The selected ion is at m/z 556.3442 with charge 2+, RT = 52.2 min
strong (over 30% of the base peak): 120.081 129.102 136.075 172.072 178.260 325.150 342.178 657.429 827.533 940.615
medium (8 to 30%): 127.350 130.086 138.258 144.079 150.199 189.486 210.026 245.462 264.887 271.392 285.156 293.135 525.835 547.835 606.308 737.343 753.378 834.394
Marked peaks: y6 at 657.429, y8 at 827.533, y9 at 940.615, b1 at 172.072, b2 at 285.156, b3 at 342.178, y1-H2O at 129.102, y1-NH3 at 130.086, b3-NH3 at 325.150, a1 at 144.079, p-NH3^2 at 547.835
Sequence: [+43.0058]-QLGLPTALKK, 40%
Measured neutral mass: 1110.674 Da

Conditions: Derived from Mus musculus. Sample conditions: material: testis; time: 4 weeks postnatal; extract: 80S ribosome (monosome) proteins. Digestion was done with trypsin. Mass spectrometer Orbitrap Fusion Lumos, fragmentation HCD.